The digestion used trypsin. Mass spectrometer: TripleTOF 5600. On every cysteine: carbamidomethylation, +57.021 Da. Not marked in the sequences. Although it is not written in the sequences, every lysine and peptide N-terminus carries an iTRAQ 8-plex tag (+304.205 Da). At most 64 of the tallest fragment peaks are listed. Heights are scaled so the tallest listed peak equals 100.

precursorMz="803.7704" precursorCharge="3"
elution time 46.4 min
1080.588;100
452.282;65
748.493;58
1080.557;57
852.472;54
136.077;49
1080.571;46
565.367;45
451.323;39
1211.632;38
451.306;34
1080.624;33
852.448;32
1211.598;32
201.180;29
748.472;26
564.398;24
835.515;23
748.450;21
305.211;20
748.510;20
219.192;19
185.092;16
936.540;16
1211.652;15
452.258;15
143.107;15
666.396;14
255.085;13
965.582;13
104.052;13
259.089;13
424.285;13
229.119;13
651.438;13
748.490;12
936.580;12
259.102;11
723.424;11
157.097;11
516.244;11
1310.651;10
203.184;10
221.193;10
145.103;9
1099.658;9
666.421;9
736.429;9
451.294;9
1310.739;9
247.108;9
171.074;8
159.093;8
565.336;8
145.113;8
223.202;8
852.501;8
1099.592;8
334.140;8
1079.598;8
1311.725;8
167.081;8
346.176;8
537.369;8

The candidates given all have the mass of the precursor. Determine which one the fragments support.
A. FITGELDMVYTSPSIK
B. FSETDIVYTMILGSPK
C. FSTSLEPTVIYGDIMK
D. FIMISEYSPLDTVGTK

Option A.

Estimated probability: 0.99
Peaks accounted for:
1080.588: b7
452.282: b1
852.472: b5
136.077: immonium Y
565.367: b2
451.323: y1
1211.632: b8
564.398: y2
835.515: y5
185.092: SP internal
104.052: immonium M
424.285: a1
229.119: LD internal
651.438: y3
748.490: y4
936.580: y6
723.424: b4
157.097: SP-CO internal
666.421: b3
1311.725: y9-H2O
167.081: SP-H2O internal
537.369: a2